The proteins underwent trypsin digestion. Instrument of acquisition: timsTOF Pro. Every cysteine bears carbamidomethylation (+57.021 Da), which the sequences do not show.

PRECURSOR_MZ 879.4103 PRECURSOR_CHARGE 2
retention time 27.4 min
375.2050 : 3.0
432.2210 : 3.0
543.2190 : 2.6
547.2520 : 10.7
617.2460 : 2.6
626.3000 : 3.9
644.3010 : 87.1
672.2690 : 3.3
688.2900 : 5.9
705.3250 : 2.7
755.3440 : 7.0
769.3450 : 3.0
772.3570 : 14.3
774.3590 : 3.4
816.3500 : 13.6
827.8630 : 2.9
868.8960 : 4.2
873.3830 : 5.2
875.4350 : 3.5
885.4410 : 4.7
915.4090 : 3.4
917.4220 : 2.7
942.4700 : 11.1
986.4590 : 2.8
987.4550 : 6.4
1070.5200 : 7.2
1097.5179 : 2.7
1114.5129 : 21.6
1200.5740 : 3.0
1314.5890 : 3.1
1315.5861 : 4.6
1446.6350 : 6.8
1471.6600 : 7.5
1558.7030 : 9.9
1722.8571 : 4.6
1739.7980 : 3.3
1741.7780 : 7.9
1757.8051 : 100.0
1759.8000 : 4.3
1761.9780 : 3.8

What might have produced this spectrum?
AQLMDEQGLQPN[Deamidated]GMPK (prob. 98%)

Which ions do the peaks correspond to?
y3	375.2050
y4	432.2210
y5	547.2520
y6	644.3010
b6	688.2900
y7-NH3	755.3440
y7	772.3570
b7	816.3500
b8	873.3830
y8	885.4410
y9	942.4700
b9	986.4590
y10	1070.5200
b10	1114.5129
y12	1314.5890
y12 13C	1315.5861
y14	1558.7030
precursor	1757.8051

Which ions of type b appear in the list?
b6, b7, b8, b9 and b10.

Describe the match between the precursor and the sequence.
The calculated m/z comes out at 879.4135, for an error of -3.6 ppm.

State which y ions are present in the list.
y3, y4, y5, y6, y7, y8, y9, y10, y12 and y14.